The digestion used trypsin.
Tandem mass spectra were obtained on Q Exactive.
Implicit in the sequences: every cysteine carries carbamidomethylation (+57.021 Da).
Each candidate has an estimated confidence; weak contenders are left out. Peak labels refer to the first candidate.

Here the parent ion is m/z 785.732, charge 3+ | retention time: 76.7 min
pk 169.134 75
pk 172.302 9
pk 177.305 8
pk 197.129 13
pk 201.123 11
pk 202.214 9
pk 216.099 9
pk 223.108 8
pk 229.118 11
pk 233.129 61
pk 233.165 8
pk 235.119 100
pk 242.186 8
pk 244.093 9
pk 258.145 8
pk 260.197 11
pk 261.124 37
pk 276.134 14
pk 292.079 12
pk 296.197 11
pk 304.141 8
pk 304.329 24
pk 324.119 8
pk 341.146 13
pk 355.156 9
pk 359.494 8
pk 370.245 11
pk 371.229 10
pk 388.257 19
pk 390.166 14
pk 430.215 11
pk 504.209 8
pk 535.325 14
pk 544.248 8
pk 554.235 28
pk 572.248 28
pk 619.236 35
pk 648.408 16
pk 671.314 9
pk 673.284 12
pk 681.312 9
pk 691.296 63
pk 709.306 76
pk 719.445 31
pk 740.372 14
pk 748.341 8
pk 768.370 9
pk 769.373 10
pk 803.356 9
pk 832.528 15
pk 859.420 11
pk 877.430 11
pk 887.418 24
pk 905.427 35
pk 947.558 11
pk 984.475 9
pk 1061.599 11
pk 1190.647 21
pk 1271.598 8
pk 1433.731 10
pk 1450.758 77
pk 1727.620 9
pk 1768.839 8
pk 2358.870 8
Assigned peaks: int PV-CO at 169.134; int PV at 197.129; int DI-CO at 201.123; int EN-CO at 216.099; int DI at 229.118; int PY-CO at 233.129; b2 at 235.119; y2-H2O at 242.186; int EN at 244.093; y2 at 260.197; int PY at 261.124; int FQ at 276.134; b3-H2O at 304.141; b6^2 at 355.156; y3-H2O at 370.245; y3-NH3 at 371.229; y3 at 388.257; int PYE at 390.166; int PYEN at 504.209; y4 at 535.325; a5 at 544.248; b5-H2O at 554.235; b5 at 572.248; int PYEND at 619.236; y5 at 648.408; a6 at 681.312; b6-H2O at 691.296; b6 at 709.306; y6 at 719.445; y7 at 832.528; a8 at 877.430; b8-H2O at 887.418; b8 at 905.427; y8 at 947.558; b17^2 at 984.475; y9 at 1061.599; y10 at 1190.647; y12-NH3 at 1433.731; y12 at 1450.758
Top hit: HPSYSHPVPYENDIALFQLK
Match probability: 0.99
Modified residues: none | Theoretical neutral mass: 2354.1695 Da | Share of listed intensity explained: 80% | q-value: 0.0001 | Precursor neutral mass: 2354.174 Da